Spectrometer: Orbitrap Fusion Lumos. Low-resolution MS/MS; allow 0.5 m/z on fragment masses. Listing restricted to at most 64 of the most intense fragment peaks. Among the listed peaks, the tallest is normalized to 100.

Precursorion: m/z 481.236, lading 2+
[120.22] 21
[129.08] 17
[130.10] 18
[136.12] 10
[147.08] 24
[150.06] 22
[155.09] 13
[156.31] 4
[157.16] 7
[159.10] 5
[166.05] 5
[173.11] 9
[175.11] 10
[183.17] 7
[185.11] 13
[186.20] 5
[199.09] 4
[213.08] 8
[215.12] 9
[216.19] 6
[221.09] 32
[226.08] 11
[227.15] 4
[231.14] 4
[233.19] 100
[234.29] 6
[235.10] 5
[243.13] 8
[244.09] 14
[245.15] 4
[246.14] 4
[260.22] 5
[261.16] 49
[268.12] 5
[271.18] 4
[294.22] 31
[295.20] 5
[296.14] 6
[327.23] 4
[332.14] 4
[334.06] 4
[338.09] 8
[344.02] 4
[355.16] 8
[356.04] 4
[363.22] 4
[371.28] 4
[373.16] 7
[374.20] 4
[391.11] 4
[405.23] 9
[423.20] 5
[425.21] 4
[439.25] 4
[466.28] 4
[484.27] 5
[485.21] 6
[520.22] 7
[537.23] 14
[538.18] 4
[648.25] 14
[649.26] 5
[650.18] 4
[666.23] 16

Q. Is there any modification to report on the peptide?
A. Yes. On the peptide: dehydration on the N-terminus.

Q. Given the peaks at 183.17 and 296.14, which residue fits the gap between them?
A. The gap amounts to 112.97; the matching residue is leucine or isoleucine (L/I) at residue mass 113.08.

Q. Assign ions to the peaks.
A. y1 at 147.08; y2 at 294.22; y3 at 423.20; y4 at 537.23; y5 at 666.23; b2 at 183.17; b3 at 296.14; b4 at 425.21; y1-H2O at 129.08; y1-NH3 at 130.10; y3-H2O at 405.23; y4-NH3 at 520.22; y5-H2O at 648.25; a2 at 155.09; a3 at 268.12; immonium F at 120.22; y4 iso1 at 538.18

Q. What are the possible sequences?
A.
1. [Dehydrated]-EALENEFK (prob. 99%)

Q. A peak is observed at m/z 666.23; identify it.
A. Peak m/z 666.23 -> y5: the last 5 residues (ENEFK), charge 1+.

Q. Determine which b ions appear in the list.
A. b2, b3 and b4.